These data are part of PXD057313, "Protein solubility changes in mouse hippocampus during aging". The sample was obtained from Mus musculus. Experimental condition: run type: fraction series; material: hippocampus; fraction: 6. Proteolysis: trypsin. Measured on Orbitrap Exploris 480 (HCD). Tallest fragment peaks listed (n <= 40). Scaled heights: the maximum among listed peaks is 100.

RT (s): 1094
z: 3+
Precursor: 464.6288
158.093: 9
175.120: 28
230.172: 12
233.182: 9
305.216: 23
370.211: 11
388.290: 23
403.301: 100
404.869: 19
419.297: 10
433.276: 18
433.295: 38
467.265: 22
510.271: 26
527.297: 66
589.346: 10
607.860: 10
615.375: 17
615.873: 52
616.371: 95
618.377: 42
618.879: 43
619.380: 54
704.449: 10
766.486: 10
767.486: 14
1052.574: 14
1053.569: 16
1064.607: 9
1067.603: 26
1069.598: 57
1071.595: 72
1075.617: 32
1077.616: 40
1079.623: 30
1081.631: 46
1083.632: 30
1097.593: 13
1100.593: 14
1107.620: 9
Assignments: 175.120 y1 +R, 527.297 y5, 433.276 b1 +(+304.21)-Q, 433.295 b2++ +K(+304.21), 158.093 y1-NH3, 510.271 y5-NH3, 305.216 tag ion
Best candidate: (+304.21)-QK(+304.21)PPTGR, probability 85%
Modifications: a TMTpro tag on the N-terminus and a TMTpro tag on K2
Monoisotopic mass: 1390.8542 Da
Intensity explained: 18%
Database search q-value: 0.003
Protein: Rho GTPase-activating protein 23 (Arhgap23, Q69ZH9)
Residues: 491-497
Organism: Mus musculus
Measured neutral mass: 1390.865 Da